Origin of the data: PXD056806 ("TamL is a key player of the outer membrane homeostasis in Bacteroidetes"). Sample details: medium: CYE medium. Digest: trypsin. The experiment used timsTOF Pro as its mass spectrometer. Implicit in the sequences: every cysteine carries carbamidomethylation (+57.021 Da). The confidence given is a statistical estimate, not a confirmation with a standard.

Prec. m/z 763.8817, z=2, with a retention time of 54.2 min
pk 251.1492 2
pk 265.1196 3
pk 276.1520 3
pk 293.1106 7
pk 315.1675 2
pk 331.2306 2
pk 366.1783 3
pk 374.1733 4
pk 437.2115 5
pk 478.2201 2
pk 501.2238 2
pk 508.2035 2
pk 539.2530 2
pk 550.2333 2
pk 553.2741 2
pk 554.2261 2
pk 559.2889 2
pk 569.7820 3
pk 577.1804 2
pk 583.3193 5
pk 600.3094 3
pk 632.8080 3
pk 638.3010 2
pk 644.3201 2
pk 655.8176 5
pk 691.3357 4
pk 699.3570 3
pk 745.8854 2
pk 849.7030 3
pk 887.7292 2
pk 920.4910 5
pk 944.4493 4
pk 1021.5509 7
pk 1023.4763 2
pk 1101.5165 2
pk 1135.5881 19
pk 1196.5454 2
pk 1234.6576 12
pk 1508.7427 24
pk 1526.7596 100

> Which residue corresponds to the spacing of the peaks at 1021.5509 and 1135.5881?
The residue mass of asparagine (N) is 114.0429, which matches the gap of 114.0372.

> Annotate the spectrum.
331.2306 is y3 +LAK | 583.3193 is y5 +HD | 920.4910 is y8 +SHI | 1021.5509 is y9 +T | 1135.5881 is y10 +N | 1234.6576 is y11 +V | 699.3570 is y12(2+) +Y | 293.1106 is b2 +EY | 944.4493 is b8 | 1196.5454 is b10 +HD | 559.2889 is y10-H2O(2+) | 374.1733 is b3-H2O | 265.1196 is a2 | 1526.7596 is parent | 315.1675 is internal VNT | 366.1783 is internal IHD | 437.2115 is internal HDLA

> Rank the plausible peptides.
EYVNTSHIHDLAK
Confidence: 99%

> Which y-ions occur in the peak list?
y3, y5, y8, y9, y10, y11 and y12.

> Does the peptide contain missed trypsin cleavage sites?
No.

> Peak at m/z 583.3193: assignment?
m/z 583.3193 corresponds to y5, i.e. the last 5 residues (HDLAK), charge 1+.

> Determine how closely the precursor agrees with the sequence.
Using the theoretical m/z of 763.8835, one obtains an error of -2.4 ppm.